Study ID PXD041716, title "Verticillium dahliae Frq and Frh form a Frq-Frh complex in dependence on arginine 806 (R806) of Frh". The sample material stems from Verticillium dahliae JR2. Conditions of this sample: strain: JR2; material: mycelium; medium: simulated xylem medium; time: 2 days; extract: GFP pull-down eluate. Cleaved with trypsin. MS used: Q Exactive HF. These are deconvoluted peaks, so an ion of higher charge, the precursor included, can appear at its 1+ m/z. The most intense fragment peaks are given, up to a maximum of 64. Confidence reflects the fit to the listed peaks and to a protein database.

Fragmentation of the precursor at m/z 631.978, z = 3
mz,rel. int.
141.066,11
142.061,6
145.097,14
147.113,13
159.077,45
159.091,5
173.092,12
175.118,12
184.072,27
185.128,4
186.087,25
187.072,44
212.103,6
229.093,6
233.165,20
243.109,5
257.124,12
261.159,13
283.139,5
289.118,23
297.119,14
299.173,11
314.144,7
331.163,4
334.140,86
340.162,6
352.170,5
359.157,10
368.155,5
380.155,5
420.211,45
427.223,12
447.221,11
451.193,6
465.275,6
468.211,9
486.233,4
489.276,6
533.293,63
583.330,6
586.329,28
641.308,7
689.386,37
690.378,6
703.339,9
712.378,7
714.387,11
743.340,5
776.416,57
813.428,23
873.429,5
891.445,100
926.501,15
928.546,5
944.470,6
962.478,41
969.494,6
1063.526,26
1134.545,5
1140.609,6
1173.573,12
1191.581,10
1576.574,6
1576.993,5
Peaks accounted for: y1 +K 147.11; y4 +DGT 420.21; y5 +I 533.29; y7 +GV 689.39; y8 +S 776.42; y9 +D 891.45; y10 +A 962.48; y11 +T 1063.53; y12 +A 1134.55; y13 +G 1191.58; b2 +DA 187.07; b3 +F 334.14; b4 +I 447.22; b7 +ANA 703.34; y9-H2O 873.43; y10-H2O 944.47; y13-H2O 1173.57; b8-NH3 743.34; a2 159.08; int. AT-CO 145.10; int. AT 173.09; int. IA 185.13; int. AN 186.09; int. FI-CO 233.17; int. NAG 243.11; int. ANA 257.12; int. FI 261.16; int. IAN 299.17; int. ANAG 314.14; int. ATAD 359.16
Best candidate: DAFIANAGATADSGVIDGTK
Certainty: secure
PTMs: none
Formula: C80H128N22O31
Calculated mass: 1892.9116 Da
Cleavages seen: 13 of 19
Specificity: one end was not made by the enzyme
Order not shown by the fragments: D1-A2, A5-A7, G14-V15, D17-T19